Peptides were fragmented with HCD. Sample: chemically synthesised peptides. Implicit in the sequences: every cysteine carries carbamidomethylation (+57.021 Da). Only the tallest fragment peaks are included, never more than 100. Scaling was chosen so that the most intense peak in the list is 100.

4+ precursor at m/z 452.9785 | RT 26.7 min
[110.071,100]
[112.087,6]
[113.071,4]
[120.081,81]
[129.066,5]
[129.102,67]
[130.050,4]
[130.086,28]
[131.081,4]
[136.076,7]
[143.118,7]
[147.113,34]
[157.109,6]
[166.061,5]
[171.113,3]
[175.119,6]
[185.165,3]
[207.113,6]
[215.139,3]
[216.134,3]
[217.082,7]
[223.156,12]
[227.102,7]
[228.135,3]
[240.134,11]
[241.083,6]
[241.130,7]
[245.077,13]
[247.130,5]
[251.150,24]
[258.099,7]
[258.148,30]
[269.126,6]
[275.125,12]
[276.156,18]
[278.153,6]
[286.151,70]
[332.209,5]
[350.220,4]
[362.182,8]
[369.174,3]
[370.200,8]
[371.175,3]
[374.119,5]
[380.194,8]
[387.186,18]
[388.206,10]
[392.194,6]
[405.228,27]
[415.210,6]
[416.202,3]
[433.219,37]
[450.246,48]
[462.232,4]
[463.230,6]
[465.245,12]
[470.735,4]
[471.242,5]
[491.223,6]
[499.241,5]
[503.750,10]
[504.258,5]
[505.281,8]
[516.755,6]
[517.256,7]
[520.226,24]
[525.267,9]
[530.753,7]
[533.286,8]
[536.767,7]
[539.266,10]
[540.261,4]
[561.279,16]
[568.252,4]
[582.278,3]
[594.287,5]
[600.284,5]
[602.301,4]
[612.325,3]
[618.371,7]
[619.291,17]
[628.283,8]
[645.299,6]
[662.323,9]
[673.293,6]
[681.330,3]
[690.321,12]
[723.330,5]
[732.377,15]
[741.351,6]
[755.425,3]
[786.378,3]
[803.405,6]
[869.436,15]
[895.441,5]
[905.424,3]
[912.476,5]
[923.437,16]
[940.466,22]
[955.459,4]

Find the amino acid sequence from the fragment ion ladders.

The 4+ precursor ion, m/z 452.9785, has neutral mass 1807.885 Da.

y-ion series, C-terminus onward, starting at 19.018 (water plus a proton):
y1 147.113: +128.095 = K
y2 276.156: +129.043 = E
y4 520.226: +244.070 = maybe D + E, or M(+15.99) + P; order not shown
y5 619.291: +99.065 = V
y6 732.377: +113.086 = L/I
y7 869.436: +137.059 = H
MH+ minus the last y ion: 939.46 = a stretch that the mass alone does not identify

b series, read from the N-terminus, starting from a proton (1.007):
b2 286.151: +285.144 = maybe E + R, or V + W; order not shown
b3 433.219: +147.068 = F
b4 561.279: +128.060 = Q
b5 690.321: +129.042 = E
b6 803.405: +113.084 = L/I
b7 940.466: +137.061 = H

Reading, N- to C-terminus: {285.144}FQELHHLV{244.070}EK (unresolved stretches are given as masses). Any L could be I.

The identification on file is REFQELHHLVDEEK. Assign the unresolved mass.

RE weighs 285.144, for the gap of 285.144.
DE weighs 244.070, for the gap of 244.070.
Calculated mass 1807.885 Da; observed 1807.885 Da.

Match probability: 99%
Annotated peaks: 110.071 H immonium, 112.087 R-NH3 immonium, 120.081 F immonium, 129.102 y1-H2O, 130.086 y1-NH3, 147.113 y1, 217.082 internal DE-CO, 223.156 internal LH-CO, 245.077 internal DE, 247.130 internal HH-CO, 251.150 internal LH, 258.148 y2-H2O, 269.126 b2-NH3, 275.125 internal HH, 276.156 y2, 286.151 b2, 350.220 internal HLV, 362.182 internal ELH-H2O, 374.119 internal DEE, 380.194 internal ELH, 387.186 y3-H2O, 388.206 internal LHH, 405.228 a3, 415.210 b3-H2O, 433.219 b3, 465.245 internal HLVD, 470.735 b7(2+), 503.750 y8(2+), 517.256 internal ELHH, 520.226 y4, 530.753 b8-NH3(2+), 533.286 a4, 539.266 b8(2+), 561.279 b4, 619.291 y5, 662.323 a5, 673.293 b5-NH3, 690.321 b5, 732.377 y6, 786.378 b6-NH3, 803.405 b6, 869.436 y7, 923.437 b7-NH3, 940.466 b7